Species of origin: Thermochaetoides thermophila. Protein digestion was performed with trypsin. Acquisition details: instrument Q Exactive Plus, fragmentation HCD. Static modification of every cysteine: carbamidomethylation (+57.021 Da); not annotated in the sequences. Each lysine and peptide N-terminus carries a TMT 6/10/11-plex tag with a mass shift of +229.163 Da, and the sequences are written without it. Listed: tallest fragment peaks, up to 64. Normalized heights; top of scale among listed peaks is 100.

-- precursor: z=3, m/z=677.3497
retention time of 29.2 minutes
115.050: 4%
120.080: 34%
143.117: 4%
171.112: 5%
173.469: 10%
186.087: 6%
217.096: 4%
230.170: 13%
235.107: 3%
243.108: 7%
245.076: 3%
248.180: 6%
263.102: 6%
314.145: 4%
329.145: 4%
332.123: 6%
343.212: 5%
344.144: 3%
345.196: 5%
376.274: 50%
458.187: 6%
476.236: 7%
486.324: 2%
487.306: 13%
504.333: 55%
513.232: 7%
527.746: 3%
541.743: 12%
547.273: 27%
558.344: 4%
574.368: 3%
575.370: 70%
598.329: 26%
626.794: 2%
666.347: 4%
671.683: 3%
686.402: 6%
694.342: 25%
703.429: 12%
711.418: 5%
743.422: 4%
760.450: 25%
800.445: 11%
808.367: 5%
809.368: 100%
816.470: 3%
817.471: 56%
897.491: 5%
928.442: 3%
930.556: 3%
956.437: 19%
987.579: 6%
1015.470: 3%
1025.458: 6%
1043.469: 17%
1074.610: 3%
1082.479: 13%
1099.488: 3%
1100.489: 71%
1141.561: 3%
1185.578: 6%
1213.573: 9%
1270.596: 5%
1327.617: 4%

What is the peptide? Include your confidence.
DMAFDFSGLGGQAQK
Estimated probability: 99%
Also possible: none close

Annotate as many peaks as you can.
115.050 -> int(GG); 120.080 -> imm F; 143.117 -> int(GL-CO); 171.112 -> int(GL); 186.087 -> int(GQ); 217.096 -> int(FS-H2O); 230.170 -> cleaved tag; 235.107 -> int(FS); 243.108 -> int(GGQ); 263.102 -> int(FD); 314.145 -> int(GGQA); 345.196 -> b1+; 376.274 -> y1+; 476.236 -> b2+; 486.324 -> y2-H2O+; 487.306 -> y2-NH3+; 504.333 -> y2+; 547.273 -> b3+; 558.344 -> y3-NH3+; 575.370 -> y3+; 666.347 -> a4+; 686.402 -> y4-NH3+; 694.342 -> b4+; 703.429 -> y4+; 743.422 -> y5-NH3+; 760.450 -> y5+; 800.445 -> y6-NH3+; 809.368 -> b5+; 817.471 -> y6+; 928.442 -> a6+; 930.556 -> y7+; 956.437 -> b6+; 987.579 -> y8+; 1015.470 -> a7+; 1025.458 -> b7-H2O+; 1043.469 -> b7+; 1074.610 -> y9+; 1082.479 -> b8-H2O+; 1100.489 -> b8+; 1185.578 -> a9+; 1213.573 -> b9+; 1270.596 -> b10+; 1327.617 -> b11+

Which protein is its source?
N(6)-L-threonylcarbamoyladenine synthase (CTHT_0059790, G0SEV0, Chaetomium thermophilum), residues 300 to 314.

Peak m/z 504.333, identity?
The ion observed at m/z 504.333 is y2+. It represents the last 2 residues (QK), charge 1+.